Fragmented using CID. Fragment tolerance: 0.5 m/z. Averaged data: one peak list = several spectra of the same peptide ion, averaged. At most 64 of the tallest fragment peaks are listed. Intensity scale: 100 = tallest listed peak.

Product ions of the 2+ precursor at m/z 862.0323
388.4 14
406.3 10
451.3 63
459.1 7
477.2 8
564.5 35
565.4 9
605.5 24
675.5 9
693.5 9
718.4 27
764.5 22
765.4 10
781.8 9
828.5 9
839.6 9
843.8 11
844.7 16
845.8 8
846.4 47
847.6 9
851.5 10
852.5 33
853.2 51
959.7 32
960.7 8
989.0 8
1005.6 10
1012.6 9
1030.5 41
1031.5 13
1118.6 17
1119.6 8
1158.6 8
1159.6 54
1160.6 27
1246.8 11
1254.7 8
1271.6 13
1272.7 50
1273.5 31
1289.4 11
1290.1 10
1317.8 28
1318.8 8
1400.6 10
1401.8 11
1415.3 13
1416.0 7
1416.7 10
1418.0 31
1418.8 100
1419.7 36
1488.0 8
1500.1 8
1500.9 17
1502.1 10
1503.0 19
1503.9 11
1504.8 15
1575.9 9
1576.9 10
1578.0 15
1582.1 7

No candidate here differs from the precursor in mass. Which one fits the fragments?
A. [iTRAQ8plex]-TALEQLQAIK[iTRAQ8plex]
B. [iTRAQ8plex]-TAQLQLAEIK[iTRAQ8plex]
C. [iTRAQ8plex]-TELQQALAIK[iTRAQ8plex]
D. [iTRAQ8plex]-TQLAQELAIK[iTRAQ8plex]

Answer: B
Per candidate, the matched b and y ions number 10 for A, 17 for B, 6 for C and 9 for D.

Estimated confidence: 99%
Fragment matches: 451.3 (y(1)); 564.5 (y(2)); 693.5 (y(3)); 764.5 (y(4)); 1005.6 (y(6)); 1118.6 (y(7)); 1246.8 (y(8)); 1317.8 (y(9)); 406.3 (b(1)); 477.2 (b(2)); 718.4 (b(4)); 846.4 (b(5)); 959.7 (b(6)); 1030.5 (b(7)); 1159.6 (b(8)); 1272.7 (b(9)); 675.5 (y(3)-H2O); 459.1 (b(2)-H2O); 828.5 (b(5)-H2O); 1012.6 (b(7)-H2O); 1254.7 (b(9)-H2O); 853.2 (p-H2O^2); 565.4 (y(2) 13C); 765.4 (y(4) 13C); 847.6 (b(5) 13C); 960.7 (b(6) 13C); 1031.5 (b(7) 13C); 1119.6 (y(7) 13C); 1160.6 (b(8) 13C); 1273.5 (b(9) 13C); 1318.8 (y(9) 13C)